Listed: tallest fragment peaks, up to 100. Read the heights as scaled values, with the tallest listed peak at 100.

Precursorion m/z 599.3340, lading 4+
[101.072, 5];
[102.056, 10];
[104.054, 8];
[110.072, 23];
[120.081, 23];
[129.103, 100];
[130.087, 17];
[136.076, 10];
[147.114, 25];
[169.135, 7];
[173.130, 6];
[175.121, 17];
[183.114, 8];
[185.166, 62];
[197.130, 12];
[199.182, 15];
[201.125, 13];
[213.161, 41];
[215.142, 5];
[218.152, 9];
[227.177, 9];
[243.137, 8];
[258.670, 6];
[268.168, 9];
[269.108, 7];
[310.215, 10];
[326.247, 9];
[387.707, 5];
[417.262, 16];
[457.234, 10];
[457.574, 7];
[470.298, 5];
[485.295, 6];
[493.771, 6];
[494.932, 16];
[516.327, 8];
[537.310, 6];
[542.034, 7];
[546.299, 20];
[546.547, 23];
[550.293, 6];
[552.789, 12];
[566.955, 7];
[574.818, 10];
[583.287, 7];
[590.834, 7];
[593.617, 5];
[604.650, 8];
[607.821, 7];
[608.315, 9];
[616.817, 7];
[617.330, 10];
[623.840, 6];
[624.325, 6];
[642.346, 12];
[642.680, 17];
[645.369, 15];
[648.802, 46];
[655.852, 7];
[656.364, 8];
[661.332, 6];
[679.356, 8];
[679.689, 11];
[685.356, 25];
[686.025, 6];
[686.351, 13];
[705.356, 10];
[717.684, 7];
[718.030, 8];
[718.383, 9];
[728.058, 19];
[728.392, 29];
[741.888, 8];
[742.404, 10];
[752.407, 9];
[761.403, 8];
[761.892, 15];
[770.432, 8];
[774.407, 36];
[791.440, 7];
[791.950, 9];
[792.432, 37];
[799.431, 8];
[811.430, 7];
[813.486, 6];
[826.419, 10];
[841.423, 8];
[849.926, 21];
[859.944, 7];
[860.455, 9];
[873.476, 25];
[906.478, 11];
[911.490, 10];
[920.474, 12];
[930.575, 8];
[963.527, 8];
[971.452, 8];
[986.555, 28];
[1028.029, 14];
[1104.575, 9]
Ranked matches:
#1 VLKELITDLHQGSSVEEVKNR (confidence 99%)
Mass error: +6.4 ppm
Cleavages seen: 14 of 20
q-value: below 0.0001
Interpreted peaks: 175.12 y1, 417.26 y3, 516.33 y4, 258.67 y4^2, 645.37 y5, 774.41 y6, 387.71 y6^2, 873.48 y7, 1104.58 y10, 552.79 y10^2, 616.82 y11^2, 685.36 y12^2, 457.23 y12^3, 741.89 y13^2, 494.93 y13^3, 849.93 y15^2, 566.96 y15^3, 906.48 y16^2, 604.65 y16^3, 642.35 y17^3, 728.06 y19^3, 546.30 y19^4, 213.16 b2, 470.30 b4, 761.40 b14^2, 607.82 y11-18^2, 608.32 y11-17^2, 841.42 y15-17^2, 752.41 b14-18^2, 185.17 a2, 101.07 imm. Q, 102.06 imm. E, 110.07 imm. H, 546.55 y19^4+i, 642.68 y17^3+i, 728.39 y19^3+i

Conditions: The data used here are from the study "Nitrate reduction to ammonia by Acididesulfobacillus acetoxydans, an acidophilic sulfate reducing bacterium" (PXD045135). The sample material stems from Acididesulfobacillus acetoxydans. Digestion enzyme: trypsin. Spectra were acquired by HCD fragmentation; the instrument was Orbitrap Exploris 480.